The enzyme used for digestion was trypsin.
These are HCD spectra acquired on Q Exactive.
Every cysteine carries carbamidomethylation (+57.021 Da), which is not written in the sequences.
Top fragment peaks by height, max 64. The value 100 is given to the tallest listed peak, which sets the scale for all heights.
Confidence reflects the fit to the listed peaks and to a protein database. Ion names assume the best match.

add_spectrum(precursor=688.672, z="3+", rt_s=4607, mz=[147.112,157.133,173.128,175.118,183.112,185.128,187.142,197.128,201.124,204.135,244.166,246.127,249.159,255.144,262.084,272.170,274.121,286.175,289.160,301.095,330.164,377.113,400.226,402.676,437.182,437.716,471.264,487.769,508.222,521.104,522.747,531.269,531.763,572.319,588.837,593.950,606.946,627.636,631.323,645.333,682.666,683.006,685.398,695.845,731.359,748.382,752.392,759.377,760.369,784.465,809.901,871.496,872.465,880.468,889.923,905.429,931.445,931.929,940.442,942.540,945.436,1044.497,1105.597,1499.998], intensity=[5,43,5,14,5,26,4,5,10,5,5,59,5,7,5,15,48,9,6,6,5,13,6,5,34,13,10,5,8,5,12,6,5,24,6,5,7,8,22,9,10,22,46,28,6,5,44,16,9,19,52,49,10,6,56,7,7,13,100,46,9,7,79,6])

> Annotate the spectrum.
* 157.133 = a2
* 173.128 = internal-SL-CO
* 175.118 = y1
* 183.112 = internal-SL-H2O
* 185.128 = b2
* 201.124 = internal-SL
* 262.084 = internal-TC
* 286.175 = b3
* 330.164 = internal-LES
* 377.113 = internal-TCD
* 522.747 = y9-NH3^2
* 531.269 = y9^2
* 631.323 = y11^2
* 682.666 = parent-H2O^3
* 683.006 = parent-NH3^3
* 695.845 = y12^2
* 752.392 = y13^2
* 809.901 = y14^2
* 889.923 = y15^2
* 905.429 = y8
* 931.445 = y16-H2O^2
* 931.929 = y16-NH3^2
* 940.442 = y16^2
* 945.436 = b17^2
* 1044.497 = y9-NH3

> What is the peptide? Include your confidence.
ALTCDLESLRGTNESLER (confidence 99%)

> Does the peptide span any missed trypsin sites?
Uncut after R10; total 1.

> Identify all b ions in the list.
b2, b3 and b17.